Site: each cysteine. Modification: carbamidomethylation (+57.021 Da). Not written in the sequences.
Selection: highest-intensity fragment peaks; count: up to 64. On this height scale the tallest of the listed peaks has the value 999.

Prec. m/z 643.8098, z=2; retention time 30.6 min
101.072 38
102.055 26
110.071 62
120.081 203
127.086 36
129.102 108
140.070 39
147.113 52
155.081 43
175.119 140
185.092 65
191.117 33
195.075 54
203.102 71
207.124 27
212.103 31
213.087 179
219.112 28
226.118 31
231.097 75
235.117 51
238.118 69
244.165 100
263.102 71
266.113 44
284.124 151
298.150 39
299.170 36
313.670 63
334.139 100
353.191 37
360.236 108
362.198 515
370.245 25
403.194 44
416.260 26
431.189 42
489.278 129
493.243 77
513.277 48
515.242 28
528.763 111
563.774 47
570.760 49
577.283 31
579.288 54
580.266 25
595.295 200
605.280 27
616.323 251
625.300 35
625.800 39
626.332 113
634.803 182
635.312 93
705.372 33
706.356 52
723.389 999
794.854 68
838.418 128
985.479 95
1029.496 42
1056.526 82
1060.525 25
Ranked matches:
* ETAFDPHEGRK	high, 99%
PTMs: none | Error: -0.1 ppm | Share of listed intensity explained: 70% | Bonds covered: 9 of 10 | Stretches of unproven order: G9-R10
Peak identities: a1 at 102.055 | immonium H at 110.071 | immonium F at 120.081 | y1-H2O at 129.102 | y1 at 147.113 | internal AF-CO at 191.117 | a2 at 203.102 | internal PH-CO at 207.124 | b2-H2O at 213.087 | internal AF at 219.112 | b2 at 231.097 | internal PH at 235.117 | internal FD at 263.102 | b3-H2O at 284.124 | y5^2 at 313.670 | internal AFD at 334.139 | y6-H2O^2 at 353.191 | y3 at 360.236 | y6^2 at 362.198 | b4-H2O at 431.189 | y4 at 489.278 | y8^2 at 493.243 | y9^2 at 528.763 | b10^2 at 570.760 | internal PHEGR at 577.283 | y10^2 at 579.288 | y5 at 626.332 | precursor-H2O^2 at 634.803 | y6-H2O at 705.372 | y6-NH3 at 706.356 | y6 at 723.389 | y7 at 838.418 | y8 at 985.479 | y9 at 1056.526

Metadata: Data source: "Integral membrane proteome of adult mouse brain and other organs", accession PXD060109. Species sampled: Mus musculus. Recorded for this sample: genotype: wild type; material: skeletal muscle; extract: integral membrane fraction (carbonate-extracted); time: adult. The protease used was trypsin.